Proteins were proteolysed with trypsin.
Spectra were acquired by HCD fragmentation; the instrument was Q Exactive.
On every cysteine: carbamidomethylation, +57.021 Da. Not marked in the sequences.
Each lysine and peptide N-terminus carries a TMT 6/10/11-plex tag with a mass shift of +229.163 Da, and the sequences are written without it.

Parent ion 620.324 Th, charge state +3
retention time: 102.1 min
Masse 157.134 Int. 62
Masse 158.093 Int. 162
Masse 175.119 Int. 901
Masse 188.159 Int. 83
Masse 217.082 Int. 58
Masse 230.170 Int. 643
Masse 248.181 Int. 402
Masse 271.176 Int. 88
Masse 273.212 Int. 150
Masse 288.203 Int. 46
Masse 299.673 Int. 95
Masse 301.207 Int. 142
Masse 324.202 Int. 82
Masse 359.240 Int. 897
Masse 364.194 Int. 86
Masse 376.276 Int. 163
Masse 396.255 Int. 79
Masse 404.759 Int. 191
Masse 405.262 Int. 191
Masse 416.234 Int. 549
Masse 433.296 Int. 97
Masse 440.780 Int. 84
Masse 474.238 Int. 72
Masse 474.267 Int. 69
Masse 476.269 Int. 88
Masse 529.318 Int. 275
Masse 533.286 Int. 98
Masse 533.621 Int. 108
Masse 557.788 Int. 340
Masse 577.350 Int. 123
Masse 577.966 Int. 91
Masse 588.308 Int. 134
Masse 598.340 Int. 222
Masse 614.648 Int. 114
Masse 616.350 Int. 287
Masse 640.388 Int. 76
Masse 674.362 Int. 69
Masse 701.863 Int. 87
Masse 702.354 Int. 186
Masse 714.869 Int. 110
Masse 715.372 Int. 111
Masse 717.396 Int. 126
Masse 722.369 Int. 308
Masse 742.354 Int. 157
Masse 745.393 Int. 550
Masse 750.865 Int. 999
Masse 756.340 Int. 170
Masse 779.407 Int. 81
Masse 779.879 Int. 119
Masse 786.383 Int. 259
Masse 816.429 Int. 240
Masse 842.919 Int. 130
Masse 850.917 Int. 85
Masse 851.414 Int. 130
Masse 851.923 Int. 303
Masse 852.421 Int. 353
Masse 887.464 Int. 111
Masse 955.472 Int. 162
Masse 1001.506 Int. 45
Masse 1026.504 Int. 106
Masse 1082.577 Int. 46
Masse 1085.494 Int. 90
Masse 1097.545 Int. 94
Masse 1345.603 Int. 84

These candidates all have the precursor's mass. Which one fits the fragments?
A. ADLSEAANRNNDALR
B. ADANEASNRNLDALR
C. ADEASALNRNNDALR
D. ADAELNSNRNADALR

A (ADLSEAANRNNDALR). Matched b and y fragment ions: 20 for A, 11 for B, 15 for C and 11 for D.

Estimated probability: 0.99
Fragment annotation:
y1-NH3	158.093
y1	175.119
internal SE	217.082
cleaved tag	230.170
y2-NH3	271.176
a1	273.212
y2	288.203
b1	301.207
y3	359.240
b2	416.234
y4	474.267
b3	529.318
y10++	557.788
y5	588.308
b4-H2O	598.340
p-NH3+++	614.648
b4	616.350
y6	702.354
a5	717.396
y13++	722.369
b12-NH3++	742.354
b5	745.393
b12++	750.865
y14++	779.879
b13++	786.383
b6	816.429
b14++	842.919
b7	887.464
y8-NH3	955.472
b8	1001.506
y9-NH3	1026.504
y10-NH3	1097.545